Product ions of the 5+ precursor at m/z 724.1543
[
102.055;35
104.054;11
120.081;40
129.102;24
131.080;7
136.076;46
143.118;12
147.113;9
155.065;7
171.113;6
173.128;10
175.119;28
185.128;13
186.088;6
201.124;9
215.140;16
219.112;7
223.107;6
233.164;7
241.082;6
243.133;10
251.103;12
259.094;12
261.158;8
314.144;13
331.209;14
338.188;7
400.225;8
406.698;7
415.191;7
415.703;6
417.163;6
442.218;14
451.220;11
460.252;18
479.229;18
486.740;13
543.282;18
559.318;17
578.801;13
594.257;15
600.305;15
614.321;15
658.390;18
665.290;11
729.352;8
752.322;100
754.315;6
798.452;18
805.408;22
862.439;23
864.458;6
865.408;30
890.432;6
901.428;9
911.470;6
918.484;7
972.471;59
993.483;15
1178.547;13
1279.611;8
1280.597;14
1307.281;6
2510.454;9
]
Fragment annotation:
y8	752.322
b10	972.471
immonium Y	136.076
b2-17^2	120.081
immonium E	102.055
y9	865.408
y1-18	129.102
b11^2	543.282
y5	479.229
int. IT	215.140
b6	600.305
y6	594.257
b13^2	614.321
b9-18^2	442.218
y12	1178.547
int. GQQ	314.144
b10^2	486.740
int. AL	185.128
b12^2	578.801
int. EE	259.094
int. SY	251.103
y7	665.290
immonium M	104.054
b9^2	451.220
int. IS-28	173.128
y1	147.113
int. IS	201.124
b9	901.428
int. FL	261.158
b7	729.352
b4	400.225
y13	1279.611
int. AF	219.112
int. TGQQ	415.191
b8-18^2	406.698
int. FL-28	233.164
int. GQ	186.088
int. SY-28	223.107
int. SAEE	417.163
int. EE-18	241.082
b8^2	415.703
Peptide: RVGSAEETAALAAFLASEEASYITGQQISADGGSMK [firm]
Modifications: none | Molecular formula: C153H246N42O57S | Theoretical neutral mass: 3615.7363 Da | Matched intensity: 71% | Taxon: Bacillus subtilis | Residues whose order the peaks leave open: R1-S4, A5-E6, F14-I23, G25-Q27, G32-M35

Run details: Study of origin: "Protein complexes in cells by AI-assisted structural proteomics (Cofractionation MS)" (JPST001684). Sampled organism(s): Bacillus subtilis subsp. subtilis str. 168. Sample conditions: strain: 168. Proteolytic enzyme: trypsin. The instrument in this experiment was Q Exactive.